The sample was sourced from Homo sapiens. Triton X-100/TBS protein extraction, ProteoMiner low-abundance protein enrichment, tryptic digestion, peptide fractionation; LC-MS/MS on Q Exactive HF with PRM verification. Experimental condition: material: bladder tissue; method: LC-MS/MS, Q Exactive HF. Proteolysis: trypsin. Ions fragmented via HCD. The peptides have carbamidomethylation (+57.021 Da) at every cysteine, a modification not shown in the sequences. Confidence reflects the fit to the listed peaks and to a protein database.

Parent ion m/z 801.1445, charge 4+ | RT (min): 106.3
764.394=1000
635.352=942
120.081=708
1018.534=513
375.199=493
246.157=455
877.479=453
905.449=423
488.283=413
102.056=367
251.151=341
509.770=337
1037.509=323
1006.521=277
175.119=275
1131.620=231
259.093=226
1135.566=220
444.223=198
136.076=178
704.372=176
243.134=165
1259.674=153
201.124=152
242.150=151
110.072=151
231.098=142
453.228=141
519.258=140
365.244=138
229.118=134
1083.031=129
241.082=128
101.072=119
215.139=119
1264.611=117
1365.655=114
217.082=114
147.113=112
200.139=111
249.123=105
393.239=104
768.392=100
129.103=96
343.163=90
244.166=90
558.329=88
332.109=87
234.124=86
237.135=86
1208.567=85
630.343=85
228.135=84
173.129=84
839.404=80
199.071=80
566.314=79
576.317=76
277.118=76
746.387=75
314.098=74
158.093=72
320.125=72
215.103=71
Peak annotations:
764.39	y6
635.35	y5
120.08	imm(F)
1018.53	b9
375.20	y3
246.16	y2
877.48	y7
905.45	b8
488.28	y4
102.06	imm(E)
251.15	b2
509.77	b9 2+
1006.52	y8
175.12	y1
1131.62	b10
259.09	int EE
1135.57	y9
444.22	b8-H2O 2+
704.37	b6
243.13	int EI
1259.67	b11
201.12	int DL-CO
242.15	int LQ
110.07	imm(H)
231.10	int TE
453.23	b8 2+
229.12	int DL
241.08	int EE-H2O
101.07	imm(Q)
215.14	int EI-CO
1264.61	y10
1365.66	y11
217.08	int SE
200.14	int NL-CO
249.12	int FT
343.16	int QVD
332.11	int DSE
630.34	b11 2+
228.14	int NL
199.07	int SE-H2O
566.31	b10 2+
576.32	b5
277.12	int EF
746.39	y6-H2O
314.10	int DSE-H2O
158.09	y1-NH3
215.10	int VD
Best hit: LHPDLQSNLLQVDSEFTEEEIEFLEAR [0.99]
Mods: none
Formula: C141H217N35O50
Calculated mass: 3200.5514 Da
Explained intensity: 85%
Bonds covered: 18 of 26
From protein: Glutathione hydrolase 7 (GGT7, Q9UJ14)
Residues: 596-622
Organism: Homo sapiens
Residues the ladder does not order: L1-H2, P3-L5, S7-N8, V12-F16